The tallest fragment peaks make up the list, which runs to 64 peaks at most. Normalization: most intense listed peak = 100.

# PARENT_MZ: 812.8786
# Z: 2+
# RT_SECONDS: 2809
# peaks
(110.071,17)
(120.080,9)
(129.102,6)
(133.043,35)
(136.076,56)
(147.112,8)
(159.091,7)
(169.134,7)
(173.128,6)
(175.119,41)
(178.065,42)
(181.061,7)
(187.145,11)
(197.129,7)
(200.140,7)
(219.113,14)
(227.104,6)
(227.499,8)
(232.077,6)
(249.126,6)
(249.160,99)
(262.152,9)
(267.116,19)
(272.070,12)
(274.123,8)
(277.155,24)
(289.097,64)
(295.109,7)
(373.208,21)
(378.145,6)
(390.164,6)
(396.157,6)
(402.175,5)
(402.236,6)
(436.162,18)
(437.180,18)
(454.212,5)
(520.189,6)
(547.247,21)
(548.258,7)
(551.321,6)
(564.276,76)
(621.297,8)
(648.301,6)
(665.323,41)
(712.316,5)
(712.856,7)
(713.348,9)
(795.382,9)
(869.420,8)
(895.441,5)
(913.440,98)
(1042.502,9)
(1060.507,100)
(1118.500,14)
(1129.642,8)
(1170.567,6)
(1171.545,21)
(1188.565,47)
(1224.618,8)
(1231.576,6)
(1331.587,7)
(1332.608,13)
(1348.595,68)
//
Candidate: YIC[Carbamidomethyl]QFTFTPYER
Certainty: secure
Elemental formula: C76H105N17O21S | Calculated monoisotopic mass: 1623.7392 Da | Matched intensity: 69% | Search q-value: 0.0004 | Source protein: UDP-glucuronosyltransferase (UGT1A6, F6RHS8) | Organism: Bos taurus | Measured neutral mass: 1623.743 Da
Annotation:
m/z 1060.507: y8
m/z 249.160: a2
m/z 913.440: y7
m/z 564.276: y4
m/z 1348.595: y10
m/z 289.097: internal-C[Carbamidomethyl]Q
m/z 136.076: Imm-Y
m/z 1188.565: y9
m/z 665.323: y5
m/z 175.119: y1
m/z 133.043: Imm-C(cam)
m/z 277.155: b2
m/z 1171.545: y9-NH3
m/z 547.247: y4-NH3
m/z 436.162: internal-C[Carbamidomethyl]QF
m/z 437.180: b3
m/z 1042.502: y8-H2O
m/z 120.080: Imm-F
m/z 274.123: internal-IC[Carbamidomethyl]
m/z 390.164: internal-PYE
m/z 648.301: y5-NH3
m/z 712.316: b5

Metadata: The sample analysed here came from Bos taurus. The protein sample was treated with trypsin for digestion. Acquisition details: instrument Q Exactive HF, fragmentation HCD.